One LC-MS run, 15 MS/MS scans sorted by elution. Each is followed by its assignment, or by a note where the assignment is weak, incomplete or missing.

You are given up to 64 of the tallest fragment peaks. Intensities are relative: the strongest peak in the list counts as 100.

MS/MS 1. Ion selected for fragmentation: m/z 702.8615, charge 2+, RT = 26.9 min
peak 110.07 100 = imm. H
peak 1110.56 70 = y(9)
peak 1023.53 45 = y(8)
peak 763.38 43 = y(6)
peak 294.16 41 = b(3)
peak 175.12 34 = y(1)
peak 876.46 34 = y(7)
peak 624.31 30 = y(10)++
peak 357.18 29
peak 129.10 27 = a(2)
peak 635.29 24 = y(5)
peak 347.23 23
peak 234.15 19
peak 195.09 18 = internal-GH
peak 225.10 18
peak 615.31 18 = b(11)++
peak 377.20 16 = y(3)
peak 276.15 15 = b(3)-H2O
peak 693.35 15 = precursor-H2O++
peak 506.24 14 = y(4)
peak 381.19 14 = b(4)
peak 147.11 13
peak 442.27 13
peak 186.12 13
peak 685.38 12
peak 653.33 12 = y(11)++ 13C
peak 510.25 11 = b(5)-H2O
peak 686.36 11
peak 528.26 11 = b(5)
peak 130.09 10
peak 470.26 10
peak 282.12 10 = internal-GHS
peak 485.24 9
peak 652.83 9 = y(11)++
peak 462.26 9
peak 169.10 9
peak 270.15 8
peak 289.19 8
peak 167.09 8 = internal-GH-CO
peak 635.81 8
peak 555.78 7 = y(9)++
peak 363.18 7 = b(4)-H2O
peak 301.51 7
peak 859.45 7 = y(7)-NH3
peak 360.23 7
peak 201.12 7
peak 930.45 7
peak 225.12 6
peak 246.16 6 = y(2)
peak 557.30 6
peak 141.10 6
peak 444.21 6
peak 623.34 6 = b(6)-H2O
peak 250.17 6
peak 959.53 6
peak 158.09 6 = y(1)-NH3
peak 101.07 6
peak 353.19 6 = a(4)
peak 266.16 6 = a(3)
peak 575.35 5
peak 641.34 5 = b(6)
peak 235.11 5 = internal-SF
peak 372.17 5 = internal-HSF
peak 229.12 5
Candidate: VGHSFIKEEMAR isolated at M+1
Match confidence: 0.99
Calculated mass: 1402.7027 Da
Bond coverage: 11 of 11
Stretches of unproven order: none

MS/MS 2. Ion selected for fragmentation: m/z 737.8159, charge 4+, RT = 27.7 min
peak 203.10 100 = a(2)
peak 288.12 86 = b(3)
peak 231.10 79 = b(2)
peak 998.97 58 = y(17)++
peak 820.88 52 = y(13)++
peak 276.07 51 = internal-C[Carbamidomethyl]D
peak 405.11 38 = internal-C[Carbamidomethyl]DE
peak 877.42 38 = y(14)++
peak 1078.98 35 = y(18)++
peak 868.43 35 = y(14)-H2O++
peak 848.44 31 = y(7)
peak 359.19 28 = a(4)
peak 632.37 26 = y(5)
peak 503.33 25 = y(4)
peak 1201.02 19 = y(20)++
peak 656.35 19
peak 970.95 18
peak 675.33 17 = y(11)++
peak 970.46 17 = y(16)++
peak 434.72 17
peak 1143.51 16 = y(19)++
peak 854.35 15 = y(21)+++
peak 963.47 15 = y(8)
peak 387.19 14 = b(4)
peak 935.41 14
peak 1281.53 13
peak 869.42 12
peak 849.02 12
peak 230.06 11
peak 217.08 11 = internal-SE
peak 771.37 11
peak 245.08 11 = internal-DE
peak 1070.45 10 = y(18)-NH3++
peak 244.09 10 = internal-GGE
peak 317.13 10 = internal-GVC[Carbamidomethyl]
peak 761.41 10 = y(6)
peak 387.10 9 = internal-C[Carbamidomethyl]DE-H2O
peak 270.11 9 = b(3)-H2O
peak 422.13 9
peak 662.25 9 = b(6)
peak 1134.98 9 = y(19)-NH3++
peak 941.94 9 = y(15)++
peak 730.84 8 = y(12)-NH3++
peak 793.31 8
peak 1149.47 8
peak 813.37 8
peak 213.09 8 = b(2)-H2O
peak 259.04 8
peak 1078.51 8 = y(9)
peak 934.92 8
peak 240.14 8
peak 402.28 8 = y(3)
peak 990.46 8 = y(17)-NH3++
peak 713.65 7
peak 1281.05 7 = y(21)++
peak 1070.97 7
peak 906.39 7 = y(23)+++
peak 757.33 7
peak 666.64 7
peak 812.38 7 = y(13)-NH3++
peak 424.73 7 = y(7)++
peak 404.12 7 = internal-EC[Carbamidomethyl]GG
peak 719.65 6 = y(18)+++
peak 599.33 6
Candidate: TEGVC[Carbamidomethyl]DEC[Carbamidomethyl]GGELYQRDDDSEETVRK isolated at M+1
Match confidence: 0.99
Calculated mass: 2946.2244 Da
Bond coverage: 19 of 24
Stretches of unproven order: T1-E2, Y13-Q14, R15-D16, V23-K25

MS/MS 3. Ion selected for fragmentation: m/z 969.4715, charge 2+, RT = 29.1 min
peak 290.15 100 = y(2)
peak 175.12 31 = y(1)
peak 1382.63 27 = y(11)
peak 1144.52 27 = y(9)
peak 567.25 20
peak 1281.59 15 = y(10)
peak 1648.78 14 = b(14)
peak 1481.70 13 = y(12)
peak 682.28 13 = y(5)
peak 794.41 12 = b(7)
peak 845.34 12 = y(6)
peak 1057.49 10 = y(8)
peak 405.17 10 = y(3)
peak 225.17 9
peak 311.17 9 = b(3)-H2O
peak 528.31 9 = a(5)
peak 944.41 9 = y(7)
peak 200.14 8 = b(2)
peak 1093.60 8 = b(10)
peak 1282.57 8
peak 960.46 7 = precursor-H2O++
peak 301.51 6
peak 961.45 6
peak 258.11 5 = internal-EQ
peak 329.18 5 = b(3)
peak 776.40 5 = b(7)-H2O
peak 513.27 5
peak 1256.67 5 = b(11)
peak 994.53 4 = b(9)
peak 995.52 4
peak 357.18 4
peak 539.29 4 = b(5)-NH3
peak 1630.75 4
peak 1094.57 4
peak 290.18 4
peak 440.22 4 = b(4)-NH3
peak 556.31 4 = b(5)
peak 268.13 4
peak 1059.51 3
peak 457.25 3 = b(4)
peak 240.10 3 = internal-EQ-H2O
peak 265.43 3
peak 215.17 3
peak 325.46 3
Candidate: AKEQVTHSLVYNYN[Deamidated]DR
Match confidence: 0.95
Calculated mass: 1936.9279 Da
Bond coverage: 13 of 15
Stretches of unproven order: A1-K2, N12-Y13

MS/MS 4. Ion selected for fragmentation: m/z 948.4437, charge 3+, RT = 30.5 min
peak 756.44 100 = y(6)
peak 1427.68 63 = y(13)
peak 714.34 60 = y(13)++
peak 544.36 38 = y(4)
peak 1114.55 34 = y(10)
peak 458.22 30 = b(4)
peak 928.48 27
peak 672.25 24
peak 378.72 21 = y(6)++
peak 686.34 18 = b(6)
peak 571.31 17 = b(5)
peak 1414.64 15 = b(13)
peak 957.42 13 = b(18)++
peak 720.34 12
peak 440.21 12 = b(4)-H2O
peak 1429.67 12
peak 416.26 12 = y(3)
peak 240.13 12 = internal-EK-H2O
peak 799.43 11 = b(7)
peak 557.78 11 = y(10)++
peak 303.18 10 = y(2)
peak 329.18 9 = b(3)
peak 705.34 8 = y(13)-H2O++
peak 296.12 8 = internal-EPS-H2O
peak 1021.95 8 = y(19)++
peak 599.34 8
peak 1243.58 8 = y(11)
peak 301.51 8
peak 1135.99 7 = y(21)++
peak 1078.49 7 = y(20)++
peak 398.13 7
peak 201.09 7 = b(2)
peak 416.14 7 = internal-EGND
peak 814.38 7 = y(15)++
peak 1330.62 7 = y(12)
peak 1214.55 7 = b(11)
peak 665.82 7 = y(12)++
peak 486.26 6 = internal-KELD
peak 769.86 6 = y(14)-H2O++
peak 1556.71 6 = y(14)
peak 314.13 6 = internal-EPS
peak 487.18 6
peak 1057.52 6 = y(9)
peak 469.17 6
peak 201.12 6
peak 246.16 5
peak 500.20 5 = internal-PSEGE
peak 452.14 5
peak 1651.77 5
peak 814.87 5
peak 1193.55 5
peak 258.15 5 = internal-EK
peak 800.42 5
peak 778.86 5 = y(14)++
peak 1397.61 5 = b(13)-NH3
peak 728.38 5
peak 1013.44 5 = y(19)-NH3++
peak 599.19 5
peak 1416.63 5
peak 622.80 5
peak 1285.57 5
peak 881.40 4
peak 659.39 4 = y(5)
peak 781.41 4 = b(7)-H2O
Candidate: AEKELDIEGNDAEPSEGEGDPDKIQR isolated at M+2
Match confidence: 0.99
Calculated mass: 2840.2948 Da
Bond coverage: 19 of 25
Stretches of unproven order: A1-E2, E8-D11, G19-D20, Q25-R26

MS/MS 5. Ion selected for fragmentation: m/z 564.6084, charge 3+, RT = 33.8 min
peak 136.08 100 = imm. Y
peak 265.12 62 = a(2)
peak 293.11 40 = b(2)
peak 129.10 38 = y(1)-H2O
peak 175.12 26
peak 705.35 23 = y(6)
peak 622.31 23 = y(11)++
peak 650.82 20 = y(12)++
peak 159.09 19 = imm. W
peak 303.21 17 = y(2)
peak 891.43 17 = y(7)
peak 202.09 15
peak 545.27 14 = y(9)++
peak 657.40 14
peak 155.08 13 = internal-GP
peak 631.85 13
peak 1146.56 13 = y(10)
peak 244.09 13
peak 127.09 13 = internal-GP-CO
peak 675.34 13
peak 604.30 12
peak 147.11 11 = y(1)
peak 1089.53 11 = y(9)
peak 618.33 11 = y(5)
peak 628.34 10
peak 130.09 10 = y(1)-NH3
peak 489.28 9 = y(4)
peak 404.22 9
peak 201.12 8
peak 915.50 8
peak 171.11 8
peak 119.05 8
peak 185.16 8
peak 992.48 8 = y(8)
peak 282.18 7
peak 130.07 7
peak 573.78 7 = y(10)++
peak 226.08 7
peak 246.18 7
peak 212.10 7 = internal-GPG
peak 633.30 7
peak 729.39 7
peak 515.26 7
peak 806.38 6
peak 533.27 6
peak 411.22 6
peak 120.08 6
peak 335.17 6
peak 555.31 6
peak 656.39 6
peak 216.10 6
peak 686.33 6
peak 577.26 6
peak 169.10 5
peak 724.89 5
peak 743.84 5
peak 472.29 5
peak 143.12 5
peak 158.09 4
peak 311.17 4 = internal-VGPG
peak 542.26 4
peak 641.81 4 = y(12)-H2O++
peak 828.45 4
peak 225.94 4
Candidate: YQ[Deamidated]VGPGPTWSEADRK
Match confidence: 0.90
Calculated mass: 1690.7951 Da
Bond coverage: 12 of 14
Stretches of unproven order: Y1-Q2, A12-D13

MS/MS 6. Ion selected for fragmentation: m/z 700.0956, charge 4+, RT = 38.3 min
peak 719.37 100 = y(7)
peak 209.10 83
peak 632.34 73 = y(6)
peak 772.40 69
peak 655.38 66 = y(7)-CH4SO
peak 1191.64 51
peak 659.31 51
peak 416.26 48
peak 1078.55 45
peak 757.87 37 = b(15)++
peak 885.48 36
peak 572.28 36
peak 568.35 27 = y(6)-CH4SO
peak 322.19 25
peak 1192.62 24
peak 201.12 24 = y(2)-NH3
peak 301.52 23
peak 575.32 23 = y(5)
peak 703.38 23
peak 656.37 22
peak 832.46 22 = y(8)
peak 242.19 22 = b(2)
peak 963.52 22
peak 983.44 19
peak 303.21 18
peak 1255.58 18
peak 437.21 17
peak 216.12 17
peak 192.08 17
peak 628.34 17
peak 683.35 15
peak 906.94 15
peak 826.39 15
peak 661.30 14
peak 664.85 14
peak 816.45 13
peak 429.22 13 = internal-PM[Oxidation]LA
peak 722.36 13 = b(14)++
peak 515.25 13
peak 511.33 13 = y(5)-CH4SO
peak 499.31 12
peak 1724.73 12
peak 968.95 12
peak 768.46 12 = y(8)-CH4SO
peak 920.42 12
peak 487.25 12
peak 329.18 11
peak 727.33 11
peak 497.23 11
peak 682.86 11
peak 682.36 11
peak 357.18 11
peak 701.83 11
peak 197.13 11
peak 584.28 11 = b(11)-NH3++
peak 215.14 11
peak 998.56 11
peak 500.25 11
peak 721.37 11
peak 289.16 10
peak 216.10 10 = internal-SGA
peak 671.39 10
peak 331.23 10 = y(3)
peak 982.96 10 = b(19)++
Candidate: IKYGAQDISAHDSGAYTGEISGPM[Oxidation]LAK isolated at M+1
Match confidence: 0.90
Calculated mass: 2795.3436 Da
Bond coverage: 8 of 26
Stretches of unproven order: I1-K2, Y3-G14, Y16-E19, P23-M24, L25-K27

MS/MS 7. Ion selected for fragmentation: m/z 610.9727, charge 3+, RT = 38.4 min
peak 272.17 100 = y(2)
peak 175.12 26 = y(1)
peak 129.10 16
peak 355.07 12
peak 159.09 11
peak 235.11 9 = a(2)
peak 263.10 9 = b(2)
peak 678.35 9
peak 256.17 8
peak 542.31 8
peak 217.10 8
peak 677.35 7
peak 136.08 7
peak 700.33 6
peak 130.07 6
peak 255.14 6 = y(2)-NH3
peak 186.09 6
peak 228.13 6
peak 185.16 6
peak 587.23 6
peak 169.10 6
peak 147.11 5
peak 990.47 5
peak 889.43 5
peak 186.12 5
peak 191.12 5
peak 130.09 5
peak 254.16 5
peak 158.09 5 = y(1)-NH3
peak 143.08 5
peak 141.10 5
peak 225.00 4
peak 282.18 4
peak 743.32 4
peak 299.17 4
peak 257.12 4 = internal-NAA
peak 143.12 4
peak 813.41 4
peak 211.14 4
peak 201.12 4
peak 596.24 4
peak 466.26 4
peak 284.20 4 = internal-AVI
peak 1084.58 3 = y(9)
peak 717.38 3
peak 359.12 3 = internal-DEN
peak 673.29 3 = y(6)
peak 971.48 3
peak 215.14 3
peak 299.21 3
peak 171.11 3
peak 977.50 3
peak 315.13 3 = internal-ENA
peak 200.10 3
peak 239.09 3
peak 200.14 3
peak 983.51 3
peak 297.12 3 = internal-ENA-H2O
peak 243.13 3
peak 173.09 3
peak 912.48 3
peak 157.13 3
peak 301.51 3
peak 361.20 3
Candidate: FDENAAVILK[Carbamidomethyl]NDGDPR
Match confidence: 0.35
Other contenders: anything else [0.65]

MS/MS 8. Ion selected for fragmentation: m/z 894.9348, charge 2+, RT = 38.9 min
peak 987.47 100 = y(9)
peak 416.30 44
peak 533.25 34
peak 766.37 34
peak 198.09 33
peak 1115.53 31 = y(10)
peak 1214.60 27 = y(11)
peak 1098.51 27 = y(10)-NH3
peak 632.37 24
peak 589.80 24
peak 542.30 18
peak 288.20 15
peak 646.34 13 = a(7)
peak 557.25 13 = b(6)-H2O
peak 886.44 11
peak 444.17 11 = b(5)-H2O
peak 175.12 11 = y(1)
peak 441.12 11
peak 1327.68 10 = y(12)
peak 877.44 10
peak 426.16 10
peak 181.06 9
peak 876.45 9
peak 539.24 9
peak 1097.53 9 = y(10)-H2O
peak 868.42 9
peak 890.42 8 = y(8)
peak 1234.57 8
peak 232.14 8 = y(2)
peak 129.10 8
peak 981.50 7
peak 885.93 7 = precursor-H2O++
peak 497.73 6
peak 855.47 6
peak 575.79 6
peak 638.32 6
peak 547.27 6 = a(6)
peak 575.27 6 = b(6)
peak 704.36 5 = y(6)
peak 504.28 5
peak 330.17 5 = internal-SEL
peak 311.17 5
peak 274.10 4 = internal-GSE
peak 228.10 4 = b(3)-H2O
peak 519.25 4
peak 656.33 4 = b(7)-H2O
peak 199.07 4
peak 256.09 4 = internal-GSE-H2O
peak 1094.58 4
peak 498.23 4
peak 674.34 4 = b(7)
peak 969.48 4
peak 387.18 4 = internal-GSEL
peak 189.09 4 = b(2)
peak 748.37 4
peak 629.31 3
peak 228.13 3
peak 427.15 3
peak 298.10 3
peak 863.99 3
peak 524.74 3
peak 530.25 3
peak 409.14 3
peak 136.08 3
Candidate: STGSELVQPGEELTEGR
Match confidence: 0.99
Calculated mass: 1787.8537 Da
Bond coverage: 9 of 16
Cleavage: one end was not made by the enzyme
Stretches of unproven order: S1-T2, G3-E5, G10-E11, E12-E15

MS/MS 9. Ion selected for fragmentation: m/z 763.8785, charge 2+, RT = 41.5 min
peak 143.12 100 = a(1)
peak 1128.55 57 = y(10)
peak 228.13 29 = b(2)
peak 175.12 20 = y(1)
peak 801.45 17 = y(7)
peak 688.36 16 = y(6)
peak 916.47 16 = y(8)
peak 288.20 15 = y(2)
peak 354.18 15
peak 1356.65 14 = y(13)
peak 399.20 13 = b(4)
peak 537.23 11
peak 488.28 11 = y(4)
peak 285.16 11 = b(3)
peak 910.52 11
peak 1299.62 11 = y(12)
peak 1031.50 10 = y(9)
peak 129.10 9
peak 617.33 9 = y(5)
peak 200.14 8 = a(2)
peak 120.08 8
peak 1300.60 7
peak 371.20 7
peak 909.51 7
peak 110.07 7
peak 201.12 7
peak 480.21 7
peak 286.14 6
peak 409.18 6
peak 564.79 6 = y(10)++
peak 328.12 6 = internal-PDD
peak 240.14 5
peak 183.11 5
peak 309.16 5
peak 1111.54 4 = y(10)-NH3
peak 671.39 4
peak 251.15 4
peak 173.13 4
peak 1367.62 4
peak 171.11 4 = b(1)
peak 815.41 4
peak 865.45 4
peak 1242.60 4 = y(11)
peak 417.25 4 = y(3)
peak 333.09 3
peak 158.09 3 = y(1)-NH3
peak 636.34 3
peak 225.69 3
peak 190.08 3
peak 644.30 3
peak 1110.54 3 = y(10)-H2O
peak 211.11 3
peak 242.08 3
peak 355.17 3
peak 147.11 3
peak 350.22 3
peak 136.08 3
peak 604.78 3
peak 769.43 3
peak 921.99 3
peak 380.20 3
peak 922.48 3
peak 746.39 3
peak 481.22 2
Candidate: [Carbamidomethyl]-LGGNPDDLAEAELR
Match confidence: 0.85
Other contenders: anything else [0.15]
Calculated mass: 1525.7373 Da
Bond coverage: 13 of 13
Stretches of unproven order: none

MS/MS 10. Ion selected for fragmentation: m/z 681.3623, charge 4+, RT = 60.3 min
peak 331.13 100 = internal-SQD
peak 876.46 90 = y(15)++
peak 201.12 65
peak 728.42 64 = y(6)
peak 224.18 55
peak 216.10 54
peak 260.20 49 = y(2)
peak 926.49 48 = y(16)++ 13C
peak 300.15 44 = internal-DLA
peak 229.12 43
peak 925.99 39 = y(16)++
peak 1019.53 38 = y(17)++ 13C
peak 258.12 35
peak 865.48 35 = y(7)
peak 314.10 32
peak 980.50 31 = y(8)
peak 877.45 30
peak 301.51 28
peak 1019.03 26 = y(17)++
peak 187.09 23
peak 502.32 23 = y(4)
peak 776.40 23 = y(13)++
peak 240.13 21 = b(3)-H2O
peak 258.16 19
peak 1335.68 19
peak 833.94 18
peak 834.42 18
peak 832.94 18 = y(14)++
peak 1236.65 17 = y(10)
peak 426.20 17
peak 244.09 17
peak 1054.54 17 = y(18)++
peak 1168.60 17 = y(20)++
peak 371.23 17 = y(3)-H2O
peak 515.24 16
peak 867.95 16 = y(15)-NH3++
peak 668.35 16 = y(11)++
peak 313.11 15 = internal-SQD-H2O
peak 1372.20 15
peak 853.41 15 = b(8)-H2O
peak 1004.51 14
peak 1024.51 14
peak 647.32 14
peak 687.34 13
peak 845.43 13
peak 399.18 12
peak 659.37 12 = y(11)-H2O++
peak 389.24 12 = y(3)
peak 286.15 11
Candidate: GISQDLAWVSLSEVQKDHPEIELK isolated at M+1
Match confidence: 0.99
Calculated mass: 2720.4021 Da
Bond coverage: 15 of 23
Stretches of unproven order: G1-Q4, D5-L6, S12-E13, Q15-K16, P19-E20, L23-K24

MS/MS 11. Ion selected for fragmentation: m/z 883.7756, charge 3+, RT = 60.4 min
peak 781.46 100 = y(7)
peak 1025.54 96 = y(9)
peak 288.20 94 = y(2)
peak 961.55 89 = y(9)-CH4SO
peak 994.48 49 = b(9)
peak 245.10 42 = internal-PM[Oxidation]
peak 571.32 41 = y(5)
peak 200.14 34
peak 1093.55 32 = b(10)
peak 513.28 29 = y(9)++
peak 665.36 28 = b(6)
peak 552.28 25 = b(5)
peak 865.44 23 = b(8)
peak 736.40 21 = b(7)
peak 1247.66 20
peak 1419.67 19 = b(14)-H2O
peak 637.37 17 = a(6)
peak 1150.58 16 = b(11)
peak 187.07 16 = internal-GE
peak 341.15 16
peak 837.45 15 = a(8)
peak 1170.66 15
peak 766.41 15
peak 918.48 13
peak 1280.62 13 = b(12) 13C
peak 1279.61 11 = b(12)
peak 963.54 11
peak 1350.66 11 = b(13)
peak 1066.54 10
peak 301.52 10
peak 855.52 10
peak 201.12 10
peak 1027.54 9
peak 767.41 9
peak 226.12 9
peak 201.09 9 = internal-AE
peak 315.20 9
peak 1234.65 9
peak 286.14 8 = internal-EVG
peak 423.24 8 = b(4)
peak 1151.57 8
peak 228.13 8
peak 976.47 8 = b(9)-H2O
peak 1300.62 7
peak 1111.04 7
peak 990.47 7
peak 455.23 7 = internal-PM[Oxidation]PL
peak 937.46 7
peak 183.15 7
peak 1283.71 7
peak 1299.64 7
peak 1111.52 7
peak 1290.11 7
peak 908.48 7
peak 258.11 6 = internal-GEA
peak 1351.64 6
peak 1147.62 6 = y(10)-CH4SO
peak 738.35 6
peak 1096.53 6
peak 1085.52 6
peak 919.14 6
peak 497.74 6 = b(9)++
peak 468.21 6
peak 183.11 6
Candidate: TAIHEIAEEVGEASWPM[Oxidation]PLPADLR isolated at M+1
Match confidence: 0.99
Calculated mass: 2647.2952 Da
Bond coverage: 14 of 23
Stretches of unproven order: T1-H4, S14-W15, P16-M17, P18-L19, P20-D22, L23-R24

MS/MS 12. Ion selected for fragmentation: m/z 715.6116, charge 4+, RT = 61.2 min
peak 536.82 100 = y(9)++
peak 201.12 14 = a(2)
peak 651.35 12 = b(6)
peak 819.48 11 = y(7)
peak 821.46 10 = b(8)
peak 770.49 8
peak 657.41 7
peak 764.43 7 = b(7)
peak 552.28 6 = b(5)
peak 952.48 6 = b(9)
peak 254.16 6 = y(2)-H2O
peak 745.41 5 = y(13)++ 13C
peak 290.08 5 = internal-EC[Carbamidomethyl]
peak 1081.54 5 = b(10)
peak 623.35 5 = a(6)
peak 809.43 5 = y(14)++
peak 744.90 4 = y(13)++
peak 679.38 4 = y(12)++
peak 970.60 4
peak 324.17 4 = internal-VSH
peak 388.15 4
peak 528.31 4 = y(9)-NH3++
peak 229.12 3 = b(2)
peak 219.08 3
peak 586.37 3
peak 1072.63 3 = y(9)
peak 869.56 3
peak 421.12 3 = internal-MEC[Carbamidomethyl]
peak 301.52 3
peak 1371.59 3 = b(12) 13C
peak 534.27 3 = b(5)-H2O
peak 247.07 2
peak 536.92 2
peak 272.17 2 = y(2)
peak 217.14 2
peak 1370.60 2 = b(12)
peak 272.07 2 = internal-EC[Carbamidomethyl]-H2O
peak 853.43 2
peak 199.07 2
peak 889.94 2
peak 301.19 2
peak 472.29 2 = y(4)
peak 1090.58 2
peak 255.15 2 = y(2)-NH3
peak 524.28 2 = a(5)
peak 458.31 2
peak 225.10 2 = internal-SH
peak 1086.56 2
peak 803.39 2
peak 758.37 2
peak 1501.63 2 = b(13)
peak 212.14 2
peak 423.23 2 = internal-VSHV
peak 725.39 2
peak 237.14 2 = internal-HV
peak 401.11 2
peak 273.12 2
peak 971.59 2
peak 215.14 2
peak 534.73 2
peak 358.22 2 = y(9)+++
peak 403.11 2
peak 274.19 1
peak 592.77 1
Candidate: DIVSHVIGMEC[Carbamidomethyl]EMLGDPRPIHSLPR isolated at M+1
Match confidence: 0.99
Calculated mass: 2857.4037 Da
Bond coverage: 14 of 24
Stretches of unproven order: D1-I2, V3-H5, L14-D16, P17-R18, P19-H21, S22-L23, P24-R25

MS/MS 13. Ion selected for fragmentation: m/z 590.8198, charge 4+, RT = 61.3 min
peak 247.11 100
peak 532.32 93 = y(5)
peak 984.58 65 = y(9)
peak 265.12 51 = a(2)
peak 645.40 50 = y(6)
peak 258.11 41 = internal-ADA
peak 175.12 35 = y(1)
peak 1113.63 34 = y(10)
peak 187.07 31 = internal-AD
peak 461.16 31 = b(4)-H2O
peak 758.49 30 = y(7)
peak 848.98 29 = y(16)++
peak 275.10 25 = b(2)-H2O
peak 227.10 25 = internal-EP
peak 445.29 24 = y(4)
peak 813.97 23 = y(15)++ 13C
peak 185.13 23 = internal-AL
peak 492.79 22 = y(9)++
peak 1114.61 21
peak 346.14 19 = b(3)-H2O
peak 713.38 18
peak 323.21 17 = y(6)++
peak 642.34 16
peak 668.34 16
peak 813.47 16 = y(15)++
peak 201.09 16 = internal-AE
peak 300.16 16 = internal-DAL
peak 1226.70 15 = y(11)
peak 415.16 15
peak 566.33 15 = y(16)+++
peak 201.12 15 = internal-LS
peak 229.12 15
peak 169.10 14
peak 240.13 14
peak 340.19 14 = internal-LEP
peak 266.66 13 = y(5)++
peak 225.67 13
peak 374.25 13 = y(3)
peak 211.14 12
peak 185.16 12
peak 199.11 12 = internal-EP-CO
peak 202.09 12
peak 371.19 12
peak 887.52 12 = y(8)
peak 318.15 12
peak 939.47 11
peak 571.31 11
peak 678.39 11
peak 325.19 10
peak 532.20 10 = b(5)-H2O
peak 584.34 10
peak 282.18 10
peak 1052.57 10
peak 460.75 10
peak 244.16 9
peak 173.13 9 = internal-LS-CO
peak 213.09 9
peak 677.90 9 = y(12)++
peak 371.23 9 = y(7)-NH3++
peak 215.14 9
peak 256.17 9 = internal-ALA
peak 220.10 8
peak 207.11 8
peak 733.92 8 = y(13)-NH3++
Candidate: EYADALAAAEKLEPELLSAAKR isolated at M+1
Match confidence: 0.99
Calculated mass: 2358.2431 Da
Bond coverage: 13 of 21
Stretches of unproven order: E1-L6, A8-E10, A20-K21

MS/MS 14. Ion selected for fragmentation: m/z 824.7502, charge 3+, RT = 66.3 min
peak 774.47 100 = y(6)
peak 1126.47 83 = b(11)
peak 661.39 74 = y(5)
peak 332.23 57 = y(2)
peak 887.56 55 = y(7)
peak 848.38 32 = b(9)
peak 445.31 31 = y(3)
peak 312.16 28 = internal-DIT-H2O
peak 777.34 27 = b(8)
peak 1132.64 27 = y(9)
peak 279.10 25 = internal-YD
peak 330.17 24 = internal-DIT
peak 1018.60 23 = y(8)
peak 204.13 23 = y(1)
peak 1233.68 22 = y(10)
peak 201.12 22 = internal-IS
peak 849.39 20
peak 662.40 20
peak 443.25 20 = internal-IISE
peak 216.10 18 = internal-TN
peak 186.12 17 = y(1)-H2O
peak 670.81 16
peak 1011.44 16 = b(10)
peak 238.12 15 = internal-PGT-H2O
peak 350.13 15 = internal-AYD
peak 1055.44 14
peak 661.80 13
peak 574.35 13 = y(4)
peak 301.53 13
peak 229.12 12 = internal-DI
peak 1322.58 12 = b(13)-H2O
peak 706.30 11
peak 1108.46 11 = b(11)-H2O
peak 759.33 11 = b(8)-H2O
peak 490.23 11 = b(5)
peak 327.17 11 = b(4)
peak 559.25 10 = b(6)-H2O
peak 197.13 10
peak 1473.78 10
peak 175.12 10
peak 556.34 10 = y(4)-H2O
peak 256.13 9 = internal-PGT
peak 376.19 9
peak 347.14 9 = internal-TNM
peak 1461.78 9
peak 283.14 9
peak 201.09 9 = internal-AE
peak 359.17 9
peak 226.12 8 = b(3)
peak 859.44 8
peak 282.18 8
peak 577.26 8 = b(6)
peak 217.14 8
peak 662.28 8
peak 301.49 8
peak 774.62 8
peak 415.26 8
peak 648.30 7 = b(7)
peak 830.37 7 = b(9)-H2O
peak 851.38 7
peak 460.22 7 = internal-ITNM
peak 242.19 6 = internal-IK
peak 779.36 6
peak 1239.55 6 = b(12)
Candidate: APGTYSAEAYDITNMIISEIKK[Carbamidomethyl]
Match confidence: 0.70
Other contenders: anything else [0.30]

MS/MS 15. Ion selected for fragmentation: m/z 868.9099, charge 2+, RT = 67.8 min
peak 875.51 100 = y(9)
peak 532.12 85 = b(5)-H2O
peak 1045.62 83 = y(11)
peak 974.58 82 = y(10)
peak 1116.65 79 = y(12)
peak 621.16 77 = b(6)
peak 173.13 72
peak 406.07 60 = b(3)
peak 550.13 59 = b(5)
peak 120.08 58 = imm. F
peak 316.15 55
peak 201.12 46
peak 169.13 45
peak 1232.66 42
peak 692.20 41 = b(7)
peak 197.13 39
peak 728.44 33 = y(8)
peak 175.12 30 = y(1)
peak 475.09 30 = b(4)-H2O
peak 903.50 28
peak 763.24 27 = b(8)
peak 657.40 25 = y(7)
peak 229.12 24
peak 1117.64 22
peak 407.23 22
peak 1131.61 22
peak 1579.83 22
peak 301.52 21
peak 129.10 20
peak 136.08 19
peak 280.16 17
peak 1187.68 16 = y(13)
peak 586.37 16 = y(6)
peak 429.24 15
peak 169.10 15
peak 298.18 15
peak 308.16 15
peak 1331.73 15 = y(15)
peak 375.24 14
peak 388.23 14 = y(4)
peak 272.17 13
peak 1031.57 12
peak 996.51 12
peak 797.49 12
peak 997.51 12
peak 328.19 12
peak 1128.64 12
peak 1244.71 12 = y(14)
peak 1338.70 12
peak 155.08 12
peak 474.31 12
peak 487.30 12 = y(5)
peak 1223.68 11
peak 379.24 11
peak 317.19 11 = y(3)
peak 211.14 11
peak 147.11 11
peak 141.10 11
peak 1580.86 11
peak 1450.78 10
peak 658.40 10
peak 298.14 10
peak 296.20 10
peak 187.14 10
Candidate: C[Pyro-carbamidomethyl]DM[Oxidation]SGAAAVFAAVVAAAR
Match confidence: 0.75
Other contenders: anything else [0.25]

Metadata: Organism: Streptomyces peucetius subsp. caesius. Digestion enzyme: trypsin. MS2 spectra: HCD, acquired on Q Exactive HF.